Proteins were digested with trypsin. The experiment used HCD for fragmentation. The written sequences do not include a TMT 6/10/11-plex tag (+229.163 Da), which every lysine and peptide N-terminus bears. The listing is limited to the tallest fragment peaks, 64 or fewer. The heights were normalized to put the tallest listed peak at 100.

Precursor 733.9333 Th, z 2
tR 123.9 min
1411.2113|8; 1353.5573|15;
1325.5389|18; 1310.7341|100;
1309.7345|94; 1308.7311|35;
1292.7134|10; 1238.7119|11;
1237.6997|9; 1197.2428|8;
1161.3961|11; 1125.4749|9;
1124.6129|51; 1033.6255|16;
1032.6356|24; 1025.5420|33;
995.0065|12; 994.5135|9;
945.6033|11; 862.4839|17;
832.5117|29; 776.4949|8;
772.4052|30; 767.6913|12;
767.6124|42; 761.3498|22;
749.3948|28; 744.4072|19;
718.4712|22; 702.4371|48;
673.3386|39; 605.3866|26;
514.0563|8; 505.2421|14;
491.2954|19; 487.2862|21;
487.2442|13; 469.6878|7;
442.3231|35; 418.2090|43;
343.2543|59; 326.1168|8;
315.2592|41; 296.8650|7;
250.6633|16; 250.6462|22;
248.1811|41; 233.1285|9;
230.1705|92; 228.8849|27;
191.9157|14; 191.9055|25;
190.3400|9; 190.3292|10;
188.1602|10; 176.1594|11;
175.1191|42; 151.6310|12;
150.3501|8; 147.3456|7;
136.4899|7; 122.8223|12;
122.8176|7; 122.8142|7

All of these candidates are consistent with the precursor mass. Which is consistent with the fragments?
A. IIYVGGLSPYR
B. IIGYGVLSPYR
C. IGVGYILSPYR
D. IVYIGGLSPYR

It's D: IVYIGGLSPYR.

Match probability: 99%
Marked peaks:
- y1, 175.1191
- cleaved tag, 230.1705
- a1, 315.2592
- b1, 343.2543
- y3-NH3, 418.2090
- b2, 442.3231
- y4-NH3, 505.2421
- b3, 605.3866
- b4, 718.4712
- y7, 749.3948
- b6, 832.5117
- y8, 862.4839
- b7, 945.6033
- y9, 1025.5420
- b8, 1032.6356
- y10, 1124.6129